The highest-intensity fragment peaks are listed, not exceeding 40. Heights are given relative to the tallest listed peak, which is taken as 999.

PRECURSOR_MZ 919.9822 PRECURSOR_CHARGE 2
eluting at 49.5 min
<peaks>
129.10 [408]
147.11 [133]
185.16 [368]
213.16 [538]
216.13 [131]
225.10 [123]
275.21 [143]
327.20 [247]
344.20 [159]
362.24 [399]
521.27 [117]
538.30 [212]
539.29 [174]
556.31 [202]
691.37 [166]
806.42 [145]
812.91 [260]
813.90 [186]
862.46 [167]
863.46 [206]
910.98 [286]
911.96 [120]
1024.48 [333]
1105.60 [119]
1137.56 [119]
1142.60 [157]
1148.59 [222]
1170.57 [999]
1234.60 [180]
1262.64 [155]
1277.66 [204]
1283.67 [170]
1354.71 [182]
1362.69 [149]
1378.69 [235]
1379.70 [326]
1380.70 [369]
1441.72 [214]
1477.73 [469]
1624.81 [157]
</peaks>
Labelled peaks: [(147.11, "y1"), (275.21, "y2"), (362.24, "y3"), (1170.57, "y10"), (1283.67, "y11"), (1354.71, "y12"), (1441.72, "y13"), (813.90, "y15^2"), (213.16, "b2"), (327.20, "b3"), (556.31, "b6"), (1362.69, "b13"), (1477.73, "b14"), (129.10, "y1-18"), (538.30, "b6-18"), (539.29, "b6-17"), (185.16, "a2"), (910.98, "precursor-18^2"), (216.13, "SK internal")]
Rank 1: VLNASAIPEGQFIDSKK, carrying a sodium ion in place of a proton (+21.982 Da) at an undetermined site
ID confidence: 90%

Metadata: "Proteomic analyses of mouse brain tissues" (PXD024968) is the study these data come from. Biological source: Mus musculus. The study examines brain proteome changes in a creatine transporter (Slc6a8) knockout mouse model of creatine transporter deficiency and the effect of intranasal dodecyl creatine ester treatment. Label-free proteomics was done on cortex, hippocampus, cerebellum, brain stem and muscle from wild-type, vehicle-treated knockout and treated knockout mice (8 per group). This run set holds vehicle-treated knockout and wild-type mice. The peptides result from digestion with trypsin. Recorded with HCD fragmentation (instrument: Q Exactive HF).